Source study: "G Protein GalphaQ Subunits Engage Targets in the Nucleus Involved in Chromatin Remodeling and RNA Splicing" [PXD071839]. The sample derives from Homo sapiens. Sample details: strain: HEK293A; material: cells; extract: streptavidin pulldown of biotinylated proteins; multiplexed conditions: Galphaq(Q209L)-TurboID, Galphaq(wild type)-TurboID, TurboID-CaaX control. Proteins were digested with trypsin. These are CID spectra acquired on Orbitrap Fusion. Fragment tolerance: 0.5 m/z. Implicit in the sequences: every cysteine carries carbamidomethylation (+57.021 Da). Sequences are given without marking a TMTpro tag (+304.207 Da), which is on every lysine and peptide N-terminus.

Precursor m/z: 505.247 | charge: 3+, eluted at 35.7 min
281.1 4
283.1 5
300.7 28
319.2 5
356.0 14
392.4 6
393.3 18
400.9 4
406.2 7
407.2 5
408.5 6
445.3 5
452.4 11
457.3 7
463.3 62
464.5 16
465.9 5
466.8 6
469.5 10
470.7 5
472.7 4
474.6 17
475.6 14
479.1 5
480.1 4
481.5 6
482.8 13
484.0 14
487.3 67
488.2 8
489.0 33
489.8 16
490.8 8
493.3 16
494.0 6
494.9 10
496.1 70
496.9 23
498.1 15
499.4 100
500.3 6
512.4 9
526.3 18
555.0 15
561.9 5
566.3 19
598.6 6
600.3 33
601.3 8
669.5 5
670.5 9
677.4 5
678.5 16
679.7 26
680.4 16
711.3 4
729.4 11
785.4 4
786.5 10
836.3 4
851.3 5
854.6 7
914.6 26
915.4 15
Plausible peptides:
#1 SSSYGQHGSGSR - confident
Chemical formula: C55[13C]7H97N19[15N]2O23; Calculated mass: 1512.7242 Da; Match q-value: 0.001; Precursor neutral mass: 1512.719 Da; Order taken from the database: G10-S11
Assigned peaks:
m/z 319.2: y3
m/z 406.2: y4
m/z 463.3: y5
m/z 600.3: y6
m/z 300.7: y6(2+)
m/z 785.4: y8
m/z 393.3: y8(2+)
m/z 474.6: y9(2+)
m/z 561.9: y11(2+)
m/z 392.4: b1
m/z 566.3: b3
m/z 729.4: b4
m/z 786.5: b5
m/z 914.6: b6
m/z 526.3: b7(2+)
m/z 555.0: b8(2+)
m/z 670.5: b11(2+)
m/z 445.3: y5-18
m/z 499.4: parent-18(3+)
m/z 601.3: y6 isotope
m/z 915.4: b6 isotope